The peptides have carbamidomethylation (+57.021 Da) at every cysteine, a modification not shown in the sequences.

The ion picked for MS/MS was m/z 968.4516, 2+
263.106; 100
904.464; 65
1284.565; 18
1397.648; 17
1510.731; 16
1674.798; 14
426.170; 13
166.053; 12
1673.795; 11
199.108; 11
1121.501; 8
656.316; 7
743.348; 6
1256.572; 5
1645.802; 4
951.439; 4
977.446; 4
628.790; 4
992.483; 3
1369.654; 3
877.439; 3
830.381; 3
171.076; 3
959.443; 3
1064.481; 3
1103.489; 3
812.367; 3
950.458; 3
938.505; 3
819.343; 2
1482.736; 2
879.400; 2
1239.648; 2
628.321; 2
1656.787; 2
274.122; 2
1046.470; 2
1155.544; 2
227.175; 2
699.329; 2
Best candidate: AGQYVHSSFSGYLLYPM[+15.9949]
ID confidence: good
Runners-up: AGQYVHSSFSGYLLYP[+15.9949]M (speculative)
Chemical formula: C90H126N20O26S | Calculated monoisotopic mass: 1934.8873 Da | Precursor error: +0.7 ppm | Share of listed intensity explained: 73% | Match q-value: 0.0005 | From protein: Collagen alpha-1(VIII) chain (COL8A1, P27658) | Location: 728-744
Assignments, assuming the first:
166.053  y1
199.108  y2-CH4SO
227.175  internal LL
263.106  y2
426.170  y3
628.321  a6
656.316  b6
699.329  b13^2
743.348  b7
812.367  b8-H2O
830.381  b8
977.446  b9
1046.470  b10-H2O
1064.481  b10
1103.489  b11-H2O
1121.501  b11
1256.572  a12
1284.565  b12
1369.654  a13
1397.648  b13
1482.736  a14
1510.731  b14
1645.802  a15
1673.795  b15
1674.798  b15 13C

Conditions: Organism of origin: Homo sapiens. The enzyme used for digestion was trypsin. For these measurements the instrument was Orbitrap Fusion Lumos and fragmentation was done by HCD.